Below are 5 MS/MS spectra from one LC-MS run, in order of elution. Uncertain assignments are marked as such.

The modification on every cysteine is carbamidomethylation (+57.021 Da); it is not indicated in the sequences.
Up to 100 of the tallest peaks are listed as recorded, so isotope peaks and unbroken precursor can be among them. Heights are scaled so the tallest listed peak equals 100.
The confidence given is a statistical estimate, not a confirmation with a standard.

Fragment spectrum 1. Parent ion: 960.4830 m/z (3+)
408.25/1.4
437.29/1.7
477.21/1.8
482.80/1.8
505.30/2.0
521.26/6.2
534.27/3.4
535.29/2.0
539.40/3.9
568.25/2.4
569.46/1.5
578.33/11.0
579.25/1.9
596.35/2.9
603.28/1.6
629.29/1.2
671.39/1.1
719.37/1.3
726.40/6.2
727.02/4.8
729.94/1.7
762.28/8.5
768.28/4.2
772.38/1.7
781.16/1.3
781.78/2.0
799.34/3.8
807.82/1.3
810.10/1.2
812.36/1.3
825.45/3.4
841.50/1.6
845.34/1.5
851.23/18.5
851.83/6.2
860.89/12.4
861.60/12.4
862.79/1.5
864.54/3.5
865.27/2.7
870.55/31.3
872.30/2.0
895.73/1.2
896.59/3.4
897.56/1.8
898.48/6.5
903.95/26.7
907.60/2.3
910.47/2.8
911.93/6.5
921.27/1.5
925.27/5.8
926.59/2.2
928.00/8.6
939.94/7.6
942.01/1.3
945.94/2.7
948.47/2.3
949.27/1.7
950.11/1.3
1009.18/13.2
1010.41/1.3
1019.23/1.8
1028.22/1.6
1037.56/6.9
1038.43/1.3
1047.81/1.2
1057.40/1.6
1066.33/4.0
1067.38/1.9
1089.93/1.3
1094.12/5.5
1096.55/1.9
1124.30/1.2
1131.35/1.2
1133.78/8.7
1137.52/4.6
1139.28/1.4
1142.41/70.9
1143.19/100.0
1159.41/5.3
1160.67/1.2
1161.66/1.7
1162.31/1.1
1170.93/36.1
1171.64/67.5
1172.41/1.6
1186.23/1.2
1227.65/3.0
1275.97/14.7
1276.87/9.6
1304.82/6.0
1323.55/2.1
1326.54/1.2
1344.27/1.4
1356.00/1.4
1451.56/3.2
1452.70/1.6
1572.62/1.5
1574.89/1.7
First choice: GLTGPIGPP[Oxidation]GPAGAPGDKGEAGPSGPP[Oxidation]GPTGAR
Match confidence: moderate
Matched peaks:
y11^2+: 505.30
b6-H2O: 521.26
b6: 539.40
b7-H2O: 578.33
b7-H2O iso1: 579.25
b7: 596.35
y16^2+: 726.40
y26^3+: 762.28
y8: 768.28
y9: 825.45
y29^3+: 851.23
y19^2+: 860.89
y30^3+: 870.55
y20^2+: 896.59
y31^3+: 903.95
b21^2+: 907.60
y21^2+: 925.27
y23^2+: 1009.18
y24^2+: 1037.56
y12: 1066.33
y12 iso1: 1067.38
y25^2+: 1094.12
y26-H2O^2+: 1133.78
y13: 1137.52
y26^2+: 1142.41
y27^2+: 1170.93
y28^2+: 1227.65
y29^2+: 1275.97
y30^2+: 1304.82
y15: 1323.55
y16: 1451.56
y16 iso1: 1452.70

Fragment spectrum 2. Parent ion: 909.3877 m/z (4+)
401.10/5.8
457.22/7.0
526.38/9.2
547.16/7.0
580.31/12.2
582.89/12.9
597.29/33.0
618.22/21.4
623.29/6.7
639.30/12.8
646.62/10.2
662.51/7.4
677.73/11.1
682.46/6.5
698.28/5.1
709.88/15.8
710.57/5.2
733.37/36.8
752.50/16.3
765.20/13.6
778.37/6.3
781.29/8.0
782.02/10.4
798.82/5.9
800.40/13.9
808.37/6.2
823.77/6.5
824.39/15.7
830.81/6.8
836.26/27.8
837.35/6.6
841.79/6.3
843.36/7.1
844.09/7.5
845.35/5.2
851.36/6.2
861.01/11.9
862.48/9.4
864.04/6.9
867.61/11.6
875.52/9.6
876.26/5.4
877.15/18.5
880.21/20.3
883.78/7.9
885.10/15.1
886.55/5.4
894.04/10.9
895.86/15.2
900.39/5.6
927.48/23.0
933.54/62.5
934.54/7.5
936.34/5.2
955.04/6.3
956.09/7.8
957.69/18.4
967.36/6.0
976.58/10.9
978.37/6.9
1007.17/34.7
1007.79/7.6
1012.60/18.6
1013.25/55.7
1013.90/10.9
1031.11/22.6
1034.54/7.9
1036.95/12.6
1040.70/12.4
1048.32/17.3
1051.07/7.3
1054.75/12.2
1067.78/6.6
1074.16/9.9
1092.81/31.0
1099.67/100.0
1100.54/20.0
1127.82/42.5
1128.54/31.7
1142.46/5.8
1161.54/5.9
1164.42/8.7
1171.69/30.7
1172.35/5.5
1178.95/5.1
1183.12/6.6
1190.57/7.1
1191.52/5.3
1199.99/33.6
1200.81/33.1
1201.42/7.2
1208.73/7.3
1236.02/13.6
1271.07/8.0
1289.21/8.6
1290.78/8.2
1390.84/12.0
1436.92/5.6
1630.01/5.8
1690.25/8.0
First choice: GGPEGGAAPAAPCAAGSGPADTEM[Oxidation]EEVFDHGS[Phospho]PGKQK with an M+1 precursor
Match confidence: weak
Alternatives: GGPEGGAAPAAPCAAGSGPADT[Phospho]EMEEVFDHGSP[Oxidation]GKQK with an M+1 precursor (very weak); GGPEGGAAPAAPCAAGSGPADT[Phospho]EM[Oxidation]EEVFDHGSPGKQK with an M+1 precursor (very weak)
Same sequence; the site is what is uncertain.
From protein: SWI/SNF-related matrix-associated actin-dependent regulator of chromatin subfamily A member 5 (Smarca5, Q91ZW3)
Matched peaks under the best match:
b7: 526.38
b14^2+: 582.89
b8: 597.29
b18-H2O^2+: 709.88
y19^3+: 733.37
y20^3+: 752.50
b10: 765.20
y7: 781.29
y22^3+: 800.40
y23^3+: 824.39
b11: 836.26
b11 iso1: 837.35
b21-H2O^2+: 851.36
prec-H3PO4^4+: 885.10
y8-H2O: 900.39
b12: 933.54
b12 iso1: 934.54
y29^3+: 1013.25
y30^3+: 1036.95
y19^2+: 1099.67
y20^2+: 1127.82
b14: 1164.42
y21^2+: 1171.69
y22^2+: 1199.99
y24^2+: 1271.07

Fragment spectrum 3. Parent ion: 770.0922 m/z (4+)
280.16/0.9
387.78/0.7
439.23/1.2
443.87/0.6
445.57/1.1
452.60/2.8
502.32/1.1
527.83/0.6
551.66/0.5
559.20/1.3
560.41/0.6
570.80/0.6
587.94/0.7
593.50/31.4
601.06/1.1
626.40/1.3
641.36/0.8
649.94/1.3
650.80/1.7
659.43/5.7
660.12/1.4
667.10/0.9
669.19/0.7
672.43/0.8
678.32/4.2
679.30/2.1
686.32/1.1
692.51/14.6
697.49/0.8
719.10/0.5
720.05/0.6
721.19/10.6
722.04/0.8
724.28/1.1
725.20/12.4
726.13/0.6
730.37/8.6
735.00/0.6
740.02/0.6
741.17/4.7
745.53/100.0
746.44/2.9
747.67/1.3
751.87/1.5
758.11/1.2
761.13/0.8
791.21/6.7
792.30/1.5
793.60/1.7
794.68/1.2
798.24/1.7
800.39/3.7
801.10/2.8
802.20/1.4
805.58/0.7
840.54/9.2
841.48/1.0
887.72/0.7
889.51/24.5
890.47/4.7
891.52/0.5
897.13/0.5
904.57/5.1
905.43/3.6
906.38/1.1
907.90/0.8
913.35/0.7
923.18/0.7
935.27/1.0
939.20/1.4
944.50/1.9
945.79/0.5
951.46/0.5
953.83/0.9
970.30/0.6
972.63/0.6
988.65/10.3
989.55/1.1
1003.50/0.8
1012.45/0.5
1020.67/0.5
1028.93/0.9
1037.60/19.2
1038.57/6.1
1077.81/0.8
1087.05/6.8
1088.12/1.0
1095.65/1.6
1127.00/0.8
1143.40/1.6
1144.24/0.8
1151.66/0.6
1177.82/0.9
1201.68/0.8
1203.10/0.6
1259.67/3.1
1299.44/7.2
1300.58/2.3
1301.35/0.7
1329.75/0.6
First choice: FSKDTVIIVS[Phospho]EPSEDEES[Phospho]HDLPSVTR with an M+1 precursor
Match confidence: weak
Alternatives: FSKDTVIIVS[Phospho]EPSEDEESHDLPS[Phospho]VTR with an M+1 precursor (very weak); FSKDTVIIVS[Phospho]EPS[Phospho]EDEESHDLPSVTR with an M+1 precursor (very weak); FSKDTVIIVS[Phospho]EPSEDEESHDLPSVT[Phospho]R with an M+1 precursor (very weak)
Same sequence; the site is what is uncertain.
From protein: SWI/SNF-related matrix-associated actin-dependent regulator of chromatin subfamily A containing DEAD/H box 1 (Smarcad1, Q04692)
Matched peaks under the best match:
b8^2+: 452.60
y15^3+: 593.50
y17-H3PO4^3+: 659.43
b6: 678.32
b6 iso1: 679.30
y18^3+: 725.20
prec-H3PO4^4+: 745.53
b7: 791.21
b7 iso1: 792.30
y20^3+: 800.39
y15-H3PO4^2+ or y14^2+: 840.54
y15^2+: 889.51
b8: 904.57
b8 iso1: 905.43
y17-H3PO4^2+: 988.65
y17^2+: 1037.60
y18^2+: 1087.05
b11: 1299.44
b11 iso1: 1300.58

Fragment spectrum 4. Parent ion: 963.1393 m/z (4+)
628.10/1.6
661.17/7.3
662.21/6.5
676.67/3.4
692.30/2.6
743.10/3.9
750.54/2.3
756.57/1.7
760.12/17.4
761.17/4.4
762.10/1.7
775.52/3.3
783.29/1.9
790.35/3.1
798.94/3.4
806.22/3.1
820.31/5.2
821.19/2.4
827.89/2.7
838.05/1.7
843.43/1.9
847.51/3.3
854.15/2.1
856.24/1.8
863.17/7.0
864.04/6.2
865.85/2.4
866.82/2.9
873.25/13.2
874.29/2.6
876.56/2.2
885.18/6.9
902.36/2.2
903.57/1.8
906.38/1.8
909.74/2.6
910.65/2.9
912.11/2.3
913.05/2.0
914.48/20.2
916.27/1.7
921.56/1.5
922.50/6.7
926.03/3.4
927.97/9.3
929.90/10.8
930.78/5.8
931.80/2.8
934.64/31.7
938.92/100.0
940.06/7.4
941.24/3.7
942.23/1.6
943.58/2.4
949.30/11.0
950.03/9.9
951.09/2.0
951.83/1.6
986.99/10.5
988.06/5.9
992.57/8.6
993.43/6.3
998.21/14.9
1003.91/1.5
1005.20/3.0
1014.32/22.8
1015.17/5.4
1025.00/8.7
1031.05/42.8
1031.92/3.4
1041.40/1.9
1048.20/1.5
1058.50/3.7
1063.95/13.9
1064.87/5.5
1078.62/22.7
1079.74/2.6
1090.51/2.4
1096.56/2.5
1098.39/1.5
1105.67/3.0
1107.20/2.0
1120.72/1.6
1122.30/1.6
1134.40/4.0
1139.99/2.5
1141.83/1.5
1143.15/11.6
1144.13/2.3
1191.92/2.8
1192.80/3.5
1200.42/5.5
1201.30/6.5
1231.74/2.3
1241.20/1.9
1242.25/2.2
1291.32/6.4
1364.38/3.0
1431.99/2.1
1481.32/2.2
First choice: NHT[Phospho]PMVINS[Phospho]DT[Phospho]DEEEEEEEEEVSAALTLAHLK
Match confidence: strong
Theoretical neutral mass: 3848.5302 Da; Share of listed intensity explained: 47%; From protein: Mediator of DNA damage checkpoint protein 1 (Mdc1, E9QK89)
Matched peaks:
b5: 661.17
b6: 760.12
b6 iso1: 761.17
b14-H3PO4^2+: 863.17
b7: 873.25
b7 iso1: 874.29
b15-H3PO4^2+: 927.97
prec-H3PO4^4+: 938.92
b16-H3PO4^2+: 992.57
y26-H3PO4^3+: 998.21
y18^2+: 1014.32
y26^3+: 1031.05
y27^3+: 1063.95
y19^2+: 1078.62
y20^2+: 1143.15
y24^2+: 1431.99

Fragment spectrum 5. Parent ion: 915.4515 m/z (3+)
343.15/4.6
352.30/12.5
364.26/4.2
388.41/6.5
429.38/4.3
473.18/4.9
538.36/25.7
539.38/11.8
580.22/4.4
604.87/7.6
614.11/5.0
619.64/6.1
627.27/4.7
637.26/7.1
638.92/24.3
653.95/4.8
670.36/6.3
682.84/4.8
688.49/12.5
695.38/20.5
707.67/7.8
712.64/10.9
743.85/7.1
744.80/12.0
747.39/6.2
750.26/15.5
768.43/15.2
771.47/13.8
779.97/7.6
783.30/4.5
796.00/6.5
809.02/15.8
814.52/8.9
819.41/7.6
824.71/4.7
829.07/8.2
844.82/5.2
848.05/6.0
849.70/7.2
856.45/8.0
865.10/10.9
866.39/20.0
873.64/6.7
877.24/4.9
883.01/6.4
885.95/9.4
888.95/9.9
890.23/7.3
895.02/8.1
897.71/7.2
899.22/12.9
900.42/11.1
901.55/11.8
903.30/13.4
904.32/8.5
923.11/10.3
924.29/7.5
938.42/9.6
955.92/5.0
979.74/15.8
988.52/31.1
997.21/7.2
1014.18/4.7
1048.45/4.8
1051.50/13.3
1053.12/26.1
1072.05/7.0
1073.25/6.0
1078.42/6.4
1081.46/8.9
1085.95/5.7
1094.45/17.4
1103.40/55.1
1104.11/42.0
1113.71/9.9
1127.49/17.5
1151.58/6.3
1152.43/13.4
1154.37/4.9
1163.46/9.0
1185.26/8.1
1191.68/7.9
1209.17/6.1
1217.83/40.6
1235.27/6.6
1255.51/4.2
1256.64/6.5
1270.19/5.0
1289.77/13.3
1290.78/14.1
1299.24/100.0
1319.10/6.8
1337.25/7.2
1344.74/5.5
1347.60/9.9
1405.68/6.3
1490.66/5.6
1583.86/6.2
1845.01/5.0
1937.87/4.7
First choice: APTIEQMKDVYIVQDLMETDLYK with an M+1 precursor
Match confidence: weak
Alternatives: APTIEQMKDVYIVQ[Deamidated]DLMETDLYK (very weak)
The 1 Da shift has two readings: isotope or deamidation.
Matched peaks under the best match:
y4: 538.36
y4 iso1: 539.38
b11^2+: 638.92
b12^2+: 695.38
b13^2+ or y18^3+: 744.80
y6-H2O: 750.26
y6: 768.43
b7: 771.47
b14^2+: 809.02
y14-H2O^2+: 856.45
b15^2+: 866.39
y7 or b8: 899.22
y15^2+ or b16^2+: 923.11
b17-H2O^2+: 979.74
b17^2+: 988.52
b19-H2O^2+: 1094.45
b19^2+: 1103.40
b10: 1113.71
y9: 1127.49
b20-H2O^2+ or b20-NH3^2+: 1152.43
b21^2+: 1217.83
y10: 1255.51
b22^2+: 1299.24

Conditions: The sample originates from Mus musculus. The sample: run type: fraction series; material: testis; extract: phosphopeptides, SCX-IMAC enrichment; fraction: 9. Proteolysis was carried out with trypsin. Precursors were fragmented using CID; instrument: LTQ Orbitrap. Fragments were measured at unit resolution, so match them within 0.5 m/z.